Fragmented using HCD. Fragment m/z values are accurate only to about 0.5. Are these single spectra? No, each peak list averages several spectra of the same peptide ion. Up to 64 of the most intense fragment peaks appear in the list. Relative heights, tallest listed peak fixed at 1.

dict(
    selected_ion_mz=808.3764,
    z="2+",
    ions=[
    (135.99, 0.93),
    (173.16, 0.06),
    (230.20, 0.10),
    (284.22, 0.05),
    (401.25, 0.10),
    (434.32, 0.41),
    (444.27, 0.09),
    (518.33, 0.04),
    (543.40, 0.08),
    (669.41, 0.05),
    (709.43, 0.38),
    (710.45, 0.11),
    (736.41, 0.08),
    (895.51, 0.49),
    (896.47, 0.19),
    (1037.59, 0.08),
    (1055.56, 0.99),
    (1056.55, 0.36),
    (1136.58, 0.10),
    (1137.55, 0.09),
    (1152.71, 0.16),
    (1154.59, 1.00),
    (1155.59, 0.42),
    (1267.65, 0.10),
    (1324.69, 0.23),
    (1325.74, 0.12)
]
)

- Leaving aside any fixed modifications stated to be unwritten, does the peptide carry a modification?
  Yes. Modification list: carbamidomethylation on C7.

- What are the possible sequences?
  1. GAYGIVC[Carbamidomethyl]SVMNSETK, firm, 99%

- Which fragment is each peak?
  1154.59 y10, 1055.56 y9, 135.99 Imm-Y, 895.51 y8, 1155.59 y10+i, 434.32 a5, 709.43 y6, 1056.55 y9+i, 1324.69 y12, 896.47 y8+i, 1152.71 b11, 1325.74 y12+i, 710.45 y6+i, 1136.58 y10-18, 1267.65 y11, 230.20 y2-18, 444.27 b5-18, 1037.59 y9-18, 543.40 b6-18

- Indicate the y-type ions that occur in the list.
  y6, y8, y9, y10, y11 and y12.

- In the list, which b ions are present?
  b11.

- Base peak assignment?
  That peak, m/z 1154.59, is y10: the last 10 residues (VCSVMNSETK), charge 1+.